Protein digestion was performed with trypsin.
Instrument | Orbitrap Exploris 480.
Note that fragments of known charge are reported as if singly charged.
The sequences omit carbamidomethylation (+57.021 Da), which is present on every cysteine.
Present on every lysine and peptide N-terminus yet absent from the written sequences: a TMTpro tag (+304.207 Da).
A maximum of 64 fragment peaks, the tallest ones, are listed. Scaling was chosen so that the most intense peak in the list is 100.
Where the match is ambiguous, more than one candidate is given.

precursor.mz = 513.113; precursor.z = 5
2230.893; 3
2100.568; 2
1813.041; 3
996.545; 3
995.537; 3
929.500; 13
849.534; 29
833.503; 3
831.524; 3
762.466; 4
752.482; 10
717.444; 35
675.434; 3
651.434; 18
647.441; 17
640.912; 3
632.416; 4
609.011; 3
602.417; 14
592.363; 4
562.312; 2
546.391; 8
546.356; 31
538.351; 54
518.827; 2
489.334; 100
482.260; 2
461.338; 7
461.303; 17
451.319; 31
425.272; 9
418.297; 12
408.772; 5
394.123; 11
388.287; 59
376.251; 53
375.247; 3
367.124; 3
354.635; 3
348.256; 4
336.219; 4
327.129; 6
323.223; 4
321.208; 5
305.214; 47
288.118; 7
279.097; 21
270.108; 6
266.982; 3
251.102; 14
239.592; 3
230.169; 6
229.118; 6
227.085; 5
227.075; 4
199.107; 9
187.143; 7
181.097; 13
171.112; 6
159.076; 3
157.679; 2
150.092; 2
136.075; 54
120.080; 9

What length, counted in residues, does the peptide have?
Number of residues: 15.

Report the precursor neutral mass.
Take the m/z, subtract 1.00728, multiply what remains by 5, and you get 2560.529 Da.

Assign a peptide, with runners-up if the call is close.
ALIDYDATLKPTLSK [99%]

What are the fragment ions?
- imm. Y, 136.075
- int(PT-CO), 171.112
- int(PT-H2O), 181.097
- int(PT), 199.107
- int(ID), 229.118
- int(DY-CO), 251.102
- int(DAT-H2O), 270.108
- int(DY), 279.097
- int(DAT), 288.118
- cleaved tag, 305.214
- a1, 348.256
- b1, 376.251
- int(DYD), 394.123
- y5^2+, 425.272
- y1, 451.319
- a2, 461.338
- b2, 489.334
- y2, 538.351
- int(LK), 546.391
- b3, 602.417
- y6-H2O^2+, 632.416
- int(TLK), 647.441
- y3, 651.434
- b4, 717.444
- y4, 752.482
- y5-H2O, 831.524
- y5, 849.534
- b6, 995.537
- b6 iso1, 996.545

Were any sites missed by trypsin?
There are none.

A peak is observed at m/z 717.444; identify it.
The signal at m/z 717.444 corresponds to b4, namely the first 4 residues (ALID), charge 1+.

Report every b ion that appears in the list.
b1, b2, b3, b4 and b6.